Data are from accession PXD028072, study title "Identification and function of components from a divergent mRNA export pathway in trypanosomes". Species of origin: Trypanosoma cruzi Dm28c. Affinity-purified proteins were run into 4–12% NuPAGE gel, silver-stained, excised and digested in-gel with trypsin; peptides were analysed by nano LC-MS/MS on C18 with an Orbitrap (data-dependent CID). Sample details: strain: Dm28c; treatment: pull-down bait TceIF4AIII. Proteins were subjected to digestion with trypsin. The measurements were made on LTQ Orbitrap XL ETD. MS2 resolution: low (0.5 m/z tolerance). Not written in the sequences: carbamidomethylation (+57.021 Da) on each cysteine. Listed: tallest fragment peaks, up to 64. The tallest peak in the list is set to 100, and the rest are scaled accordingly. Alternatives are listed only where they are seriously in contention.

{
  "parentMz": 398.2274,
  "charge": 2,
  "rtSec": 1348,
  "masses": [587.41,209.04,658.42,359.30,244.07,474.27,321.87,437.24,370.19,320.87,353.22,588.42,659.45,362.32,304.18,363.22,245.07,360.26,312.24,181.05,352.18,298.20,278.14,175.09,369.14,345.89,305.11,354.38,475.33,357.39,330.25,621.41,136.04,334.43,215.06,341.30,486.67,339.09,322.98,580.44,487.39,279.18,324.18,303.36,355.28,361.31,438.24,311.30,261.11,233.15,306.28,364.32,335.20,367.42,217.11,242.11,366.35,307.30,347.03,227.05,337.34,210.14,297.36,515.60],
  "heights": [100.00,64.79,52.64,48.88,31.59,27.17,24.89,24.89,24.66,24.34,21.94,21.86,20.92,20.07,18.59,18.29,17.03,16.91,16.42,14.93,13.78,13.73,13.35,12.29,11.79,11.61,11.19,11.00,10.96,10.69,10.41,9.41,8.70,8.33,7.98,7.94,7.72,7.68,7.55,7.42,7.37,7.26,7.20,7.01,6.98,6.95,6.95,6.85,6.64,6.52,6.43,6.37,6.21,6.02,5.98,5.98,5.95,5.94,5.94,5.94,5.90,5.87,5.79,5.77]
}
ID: HALDLAR 0.98
Formula: C34H58N12O10
Calculated mass: 794.4399 Da
Mass error: +0.5 ppm
Source protein: dTDP-glucose 4,6-dehydratase (TCDM_01461, V5BU59)
Taxon: Trypanosoma cruzi
Precursor neutral mass: 794.440 Da
Peak identities: y1 = 175.09, a2 = 181.05, b2 = 209.04, b3-H2O = 304.18, y3-H2O = 341.30, y3 = 359.30, y3 M+1 = 360.26, b4 = 437.24, b4 M+1 = 438.24, y4 = 474.27, y4 M+1 = 475.33, y5 = 587.41, y5 M+1 = 588.42, b6 = 621.41, y6 = 658.42, y6 M+1 = 659.45